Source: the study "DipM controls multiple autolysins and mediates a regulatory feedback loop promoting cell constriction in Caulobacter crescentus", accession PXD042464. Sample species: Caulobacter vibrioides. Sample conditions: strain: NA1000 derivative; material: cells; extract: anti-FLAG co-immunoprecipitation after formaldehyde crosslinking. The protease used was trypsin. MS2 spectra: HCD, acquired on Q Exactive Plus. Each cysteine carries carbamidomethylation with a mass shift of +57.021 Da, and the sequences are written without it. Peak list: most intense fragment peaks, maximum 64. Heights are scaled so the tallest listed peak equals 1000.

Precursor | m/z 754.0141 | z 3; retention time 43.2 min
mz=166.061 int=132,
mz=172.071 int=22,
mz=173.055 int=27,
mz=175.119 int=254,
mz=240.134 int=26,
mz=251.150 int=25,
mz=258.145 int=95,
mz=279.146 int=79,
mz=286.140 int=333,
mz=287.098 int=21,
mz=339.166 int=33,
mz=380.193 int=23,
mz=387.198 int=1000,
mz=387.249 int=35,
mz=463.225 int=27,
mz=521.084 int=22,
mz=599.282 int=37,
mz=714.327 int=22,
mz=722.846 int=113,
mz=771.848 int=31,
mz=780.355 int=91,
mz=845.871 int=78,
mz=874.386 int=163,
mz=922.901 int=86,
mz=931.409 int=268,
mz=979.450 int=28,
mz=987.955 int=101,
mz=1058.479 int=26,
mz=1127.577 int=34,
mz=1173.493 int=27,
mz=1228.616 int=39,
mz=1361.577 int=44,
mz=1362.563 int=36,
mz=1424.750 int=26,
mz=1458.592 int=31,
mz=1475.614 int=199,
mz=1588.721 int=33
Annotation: 175.119 [y1] | 387.198 [y3] | 599.282 [y5] | 722.846 [y12^2] | 780.355 [y13^2] | 845.871 [y14^2] | 874.386 [y15^2] | 931.409 [y16^2] | 987.955 [y17^2] | 173.055 [b2] | 286.140 [b3] | 714.327 [y12-NH3^2] | 771.848 [y13-NH3^2] | 922.901 [y16-NH3^2] | 979.450 [y17-NH3^2] | 258.145 [a3] | 172.071 [int(NG)]
Interpretation: GDIINGMDFNEAERVPDPDR
Match probability: 99%
Chemical formula: C94H146N28O35S
Calculated mass: 2259.0226 Da
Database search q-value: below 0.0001
Source protein: Phospho-2-dehydro-3-deoxyheptonate aldolase (CCNA_02385, A0A0H3CBY3)
Location: 135-154
Organism: Caulobacter vibrioides
Neutral mass: 2259.020 Da
Order taken from the database: G1-D2, F9-V15, P16-D17, P18-D19